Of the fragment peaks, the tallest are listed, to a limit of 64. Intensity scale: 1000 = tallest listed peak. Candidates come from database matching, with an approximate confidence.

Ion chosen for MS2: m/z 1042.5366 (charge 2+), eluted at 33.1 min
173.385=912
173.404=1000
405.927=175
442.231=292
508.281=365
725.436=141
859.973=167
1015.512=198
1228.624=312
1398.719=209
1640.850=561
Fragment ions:
y4+	508.281
y9+	1015.512
y11+	1228.624
y13+	1398.719
y16+	1640.850
Likeliest peptide: GSSIVGGQAVNVYTATAPYTK
Match confidence: highly likely, 90%
PTMs: none
Chemical formula: C92H146N24O31
Error: +0.0 ppm
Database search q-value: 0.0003
Neutral mass: 2083.059 Da

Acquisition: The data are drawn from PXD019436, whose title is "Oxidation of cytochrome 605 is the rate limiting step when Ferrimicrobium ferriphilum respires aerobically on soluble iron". The sample originates from Ferrimicrobium acidiphilum DSM 19497. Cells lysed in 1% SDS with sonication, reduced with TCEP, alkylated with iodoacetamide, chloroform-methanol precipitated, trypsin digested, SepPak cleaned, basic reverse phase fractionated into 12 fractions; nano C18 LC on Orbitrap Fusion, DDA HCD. Experimental condition: run type: fraction series; strain: DSM 19497; material: cells; fraction: basic reverse phase fraction 05. Digested with trypsin. Recorded with HCD fragmentation (instrument: Orbitrap Fusion).